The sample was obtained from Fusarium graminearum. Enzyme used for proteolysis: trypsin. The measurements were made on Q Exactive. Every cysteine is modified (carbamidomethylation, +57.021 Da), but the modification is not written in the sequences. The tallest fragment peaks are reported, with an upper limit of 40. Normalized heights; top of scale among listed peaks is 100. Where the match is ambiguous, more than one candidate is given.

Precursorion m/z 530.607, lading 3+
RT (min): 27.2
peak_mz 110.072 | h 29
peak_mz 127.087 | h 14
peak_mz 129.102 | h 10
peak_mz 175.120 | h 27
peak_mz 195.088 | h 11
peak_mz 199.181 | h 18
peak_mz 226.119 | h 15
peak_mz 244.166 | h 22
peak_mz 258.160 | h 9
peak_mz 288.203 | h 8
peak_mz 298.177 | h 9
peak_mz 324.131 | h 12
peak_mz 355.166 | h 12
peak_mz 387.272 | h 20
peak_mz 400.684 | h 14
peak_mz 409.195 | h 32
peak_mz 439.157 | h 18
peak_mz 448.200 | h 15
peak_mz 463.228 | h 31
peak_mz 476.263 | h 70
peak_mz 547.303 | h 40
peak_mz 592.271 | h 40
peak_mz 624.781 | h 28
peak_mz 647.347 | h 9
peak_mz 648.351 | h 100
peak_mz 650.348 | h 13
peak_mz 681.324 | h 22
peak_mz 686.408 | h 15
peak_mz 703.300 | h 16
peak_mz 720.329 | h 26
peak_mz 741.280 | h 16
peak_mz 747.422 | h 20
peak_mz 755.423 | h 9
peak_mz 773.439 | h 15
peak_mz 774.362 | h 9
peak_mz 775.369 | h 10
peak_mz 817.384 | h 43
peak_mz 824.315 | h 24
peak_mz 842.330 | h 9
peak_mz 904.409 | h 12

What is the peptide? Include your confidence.
HGPLAPLSPQEGSGSR (prob. 99%)

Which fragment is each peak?
476.263 b5, 817.384 y8, 592.271 y6, 409.195 y8^2+, 463.228 y5, 110.072 H immonium, 175.120 y1, 720.329 y7, 703.300 y7-NH3, 773.439 b8, 226.119 int PQ, 400.684 y8-NH3^2+, 904.409 y9, 195.088 b2, 298.177 int PLS, 755.423 b8-H2O
Likely interfering peptide: DAHDSTGGTVTCVIR (3+, m/z 530.25): 288.203 y2, 324.131 b3, 387.272 y3, 439.157 b4, 547.303 y4, 648.351 y5, 741.280 b8, 747.422 y6, 842.330 b9